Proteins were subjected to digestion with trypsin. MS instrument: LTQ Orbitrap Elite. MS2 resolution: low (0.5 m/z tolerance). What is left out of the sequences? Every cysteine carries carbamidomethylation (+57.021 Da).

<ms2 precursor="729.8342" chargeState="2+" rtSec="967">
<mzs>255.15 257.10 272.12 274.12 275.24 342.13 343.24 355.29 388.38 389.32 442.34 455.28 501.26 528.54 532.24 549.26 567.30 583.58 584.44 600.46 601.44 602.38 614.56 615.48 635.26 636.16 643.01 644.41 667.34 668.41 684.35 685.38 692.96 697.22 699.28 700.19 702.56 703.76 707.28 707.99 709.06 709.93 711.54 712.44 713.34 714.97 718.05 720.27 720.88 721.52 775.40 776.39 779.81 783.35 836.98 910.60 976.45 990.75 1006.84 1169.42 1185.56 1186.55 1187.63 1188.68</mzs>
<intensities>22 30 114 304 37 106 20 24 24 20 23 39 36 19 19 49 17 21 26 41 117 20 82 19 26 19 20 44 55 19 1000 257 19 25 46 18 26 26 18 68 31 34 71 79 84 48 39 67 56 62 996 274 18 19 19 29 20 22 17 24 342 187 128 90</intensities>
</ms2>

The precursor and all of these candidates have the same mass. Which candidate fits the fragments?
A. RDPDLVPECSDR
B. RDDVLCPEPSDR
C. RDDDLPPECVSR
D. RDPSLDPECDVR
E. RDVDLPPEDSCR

D, RDPSLDPECDVR. Matching the b and y ions to the spectrum gives 4 for A, 5 for B, 6 for C, 12 for D and 3 for E.

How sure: 99%
Annotated peaks: {"b6": 684.35, "y6": 775.40, "b10": 1185.56, "y2": 274.12, "y6+i": 776.39, "b6+i": 685.38, "b10+i": 1186.55, "b2": 272.12, "precursor-18^2": 720.88, "b6-17": 667.34, "y4": 549.26, "y2-17": 257.10, "b8": 910.60, "y6^2": 388.38, "b2-17": 255.15, "b6-17+i": 668.41}